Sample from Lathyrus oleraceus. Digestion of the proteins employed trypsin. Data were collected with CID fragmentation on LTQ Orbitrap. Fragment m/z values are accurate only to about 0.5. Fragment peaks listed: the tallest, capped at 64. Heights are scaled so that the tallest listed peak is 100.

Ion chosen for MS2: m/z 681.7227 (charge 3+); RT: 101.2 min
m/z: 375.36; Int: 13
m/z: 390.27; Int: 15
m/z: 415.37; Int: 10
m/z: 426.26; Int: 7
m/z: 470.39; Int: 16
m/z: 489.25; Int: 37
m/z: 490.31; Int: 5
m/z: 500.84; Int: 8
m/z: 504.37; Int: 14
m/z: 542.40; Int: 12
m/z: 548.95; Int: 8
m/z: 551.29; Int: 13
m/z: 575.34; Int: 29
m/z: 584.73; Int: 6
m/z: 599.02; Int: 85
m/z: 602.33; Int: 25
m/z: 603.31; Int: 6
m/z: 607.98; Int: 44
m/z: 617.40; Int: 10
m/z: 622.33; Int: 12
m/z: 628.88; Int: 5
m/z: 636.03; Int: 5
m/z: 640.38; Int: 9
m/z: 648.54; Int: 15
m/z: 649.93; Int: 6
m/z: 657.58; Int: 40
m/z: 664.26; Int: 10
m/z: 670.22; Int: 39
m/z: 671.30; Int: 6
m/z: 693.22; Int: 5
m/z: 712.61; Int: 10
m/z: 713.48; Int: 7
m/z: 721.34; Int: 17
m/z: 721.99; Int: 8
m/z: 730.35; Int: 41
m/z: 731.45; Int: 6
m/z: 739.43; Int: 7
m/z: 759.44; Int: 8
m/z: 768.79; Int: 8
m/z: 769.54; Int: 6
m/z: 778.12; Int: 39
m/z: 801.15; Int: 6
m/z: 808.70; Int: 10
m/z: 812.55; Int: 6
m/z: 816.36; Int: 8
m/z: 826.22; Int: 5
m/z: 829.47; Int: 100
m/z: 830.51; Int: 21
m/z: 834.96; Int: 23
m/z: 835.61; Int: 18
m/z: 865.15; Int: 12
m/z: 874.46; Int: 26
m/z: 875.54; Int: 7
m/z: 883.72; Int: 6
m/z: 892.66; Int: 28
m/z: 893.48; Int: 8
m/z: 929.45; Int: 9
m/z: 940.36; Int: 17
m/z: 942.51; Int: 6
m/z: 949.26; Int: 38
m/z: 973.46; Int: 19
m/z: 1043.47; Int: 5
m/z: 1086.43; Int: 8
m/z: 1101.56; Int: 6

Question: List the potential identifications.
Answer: KLDFAPSGIATIVQINDLK
Estimated probability: 99%

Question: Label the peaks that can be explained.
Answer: 375.36 y3; 489.25 y4; 602.33 y5; 730.35 y6; 829.47 y7; 415.37 y7 2+; 942.51 y8; 1043.47 y9; 504.37 b4; 575.34 b5; 759.44 b7; 816.36 b8; 929.45 b9; 500.84 b10 2+; 1101.56 b11; 551.29 b11 2+; 607.98 b12 2+; 657.58 b13 2+; 721.34 b14 2+; 778.12 b15 2+; 949.26 b18 2+; 548.95 y10-H2O 2+; 542.40 b11-H2O 2+; 599.02 b12-H2O 2+; 648.54 b13-H2O 2+; 712.61 b14-H2O 2+; 834.96 b16 2+ or y16-H2O 2+; 892.66 b17 2+ or y17-H2O 2+; 490.31 y4 M+1; 603.31 y5 M+1; 830.51 y7 M+1